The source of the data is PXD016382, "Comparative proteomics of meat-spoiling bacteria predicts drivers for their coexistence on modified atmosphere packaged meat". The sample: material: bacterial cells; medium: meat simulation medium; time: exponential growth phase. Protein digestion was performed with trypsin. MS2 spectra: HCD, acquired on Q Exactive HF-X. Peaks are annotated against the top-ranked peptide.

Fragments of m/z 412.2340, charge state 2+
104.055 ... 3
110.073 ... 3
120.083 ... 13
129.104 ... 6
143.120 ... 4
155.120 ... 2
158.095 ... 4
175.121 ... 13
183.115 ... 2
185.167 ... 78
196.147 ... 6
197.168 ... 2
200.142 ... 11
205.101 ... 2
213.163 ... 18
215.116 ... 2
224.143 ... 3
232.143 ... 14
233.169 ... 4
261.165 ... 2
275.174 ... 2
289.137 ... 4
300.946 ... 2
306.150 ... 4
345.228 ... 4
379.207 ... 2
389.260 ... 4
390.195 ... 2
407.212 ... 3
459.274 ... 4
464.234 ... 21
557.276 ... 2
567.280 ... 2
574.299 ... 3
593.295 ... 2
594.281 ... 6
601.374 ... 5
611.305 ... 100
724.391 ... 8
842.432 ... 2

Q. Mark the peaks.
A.
  104.055 imm. M
  120.083 imm. F
  158.095 y1-17
  175.121 y1
  185.167 a2
  205.101 int. FG
  213.163 b2
  233.169 int. IF-28
  261.165 int. IF
  289.137 y2-17
  306.150 int. FGT
  407.212 y3
  464.234 y4
  593.295 y5-18
  594.281 y5-17
  611.305 y5
  724.391 y6

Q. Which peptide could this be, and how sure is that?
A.
1) VIFGTMR - 0.98
Looks chimeric with: KFILGTDNIGR, 3+, precursor 411.91. Ions: y2 232.143, y3 345.228, b3 389.260, y4 459.274, y5 574.299